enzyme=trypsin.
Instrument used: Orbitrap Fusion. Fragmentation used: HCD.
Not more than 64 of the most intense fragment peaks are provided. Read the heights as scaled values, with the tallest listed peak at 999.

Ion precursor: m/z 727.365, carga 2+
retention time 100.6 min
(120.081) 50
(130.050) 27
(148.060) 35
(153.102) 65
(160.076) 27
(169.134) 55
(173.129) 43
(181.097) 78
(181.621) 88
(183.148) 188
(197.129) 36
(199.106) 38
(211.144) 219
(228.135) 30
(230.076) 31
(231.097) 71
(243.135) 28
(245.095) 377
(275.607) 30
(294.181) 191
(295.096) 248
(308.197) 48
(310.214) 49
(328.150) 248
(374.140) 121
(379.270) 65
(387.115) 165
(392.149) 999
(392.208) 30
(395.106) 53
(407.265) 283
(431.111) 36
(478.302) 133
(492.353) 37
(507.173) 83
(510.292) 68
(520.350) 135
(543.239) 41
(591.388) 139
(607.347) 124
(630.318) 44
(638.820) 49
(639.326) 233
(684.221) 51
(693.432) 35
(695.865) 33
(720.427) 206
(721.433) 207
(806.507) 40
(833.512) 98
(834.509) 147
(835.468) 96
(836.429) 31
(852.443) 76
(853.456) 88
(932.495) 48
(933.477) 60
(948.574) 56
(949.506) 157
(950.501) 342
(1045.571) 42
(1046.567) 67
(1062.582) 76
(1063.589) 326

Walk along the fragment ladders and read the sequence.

The precursor appears at m/z 727.365 with charge 2+; its neutral mass is 1452.715 Da.

We read the y series from the C-terminus, starting from water plus a proton (19.018):
y1 148.060: +129.042 = E
y2 295.096: +147.036 = M(+15.99)
y3 392.149: +97.053 = P
y4 507.173: +115.024 = D
Step from the final y ion to the whole peptide (MH+): 946.55 = an unread stretch

From a start of one proton (1.007), the b ions read from the N-terminal end:
b2 211.144: +210.137 = possibly L/I + P (order not shown)
b3 308.197: +97.053 = P
b4 407.265: +99.068 = V
b5 520.350: +113.085 = L/I
b6 591.388: +71.038 = A
b7 720.427: +129.039 = E
b8 833.512: +113.085 = L/I
b10 1062.582: +229.070 = possibly D + N (order not shown)
Delta mass, final b ion to full peptide (MH+ minus water): 373.13 = an unread stretch

From b 833.512, y 507.173 and the neutral mass: 114.05 = N

Result: <210.137>PVLAELNDPM[Oxidation]E, incomplete where a mass is shown. Mass does not tell L from I, so L stands for either.

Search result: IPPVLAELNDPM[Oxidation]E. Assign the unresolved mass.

IP accounts for the 210.137 gap (calc. 210.137).
The whole peptide comes to 1452.717 Da, against 1452.715 measured.

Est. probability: 99%
Annotation: 148.060 -> y_1, 295.096 -> y_2, 392.149 -> y_3, 507.173 -> y_4, 211.144 -> b_2, 308.197 -> b_3, 407.265 -> b_4, 520.350 -> b_5, 591.388 -> b_6, 720.427 -> b_7, 833.512 -> b_8, 1062.582 -> b_10, 130.050 -> y_1-H2O, 231.097 -> y_2-CH4SO, 328.150 -> y_3-CH4SO, 374.140 -> y_3-H2O, 183.148 -> a_2, 379.270 -> a_4, 492.353 -> a_5, 294.181 -> internal PPV, 310.214 -> internal PVL, 478.302 -> internal PPVLA, 510.292 -> internal PVLAE, 607.347 -> internal PPVLAE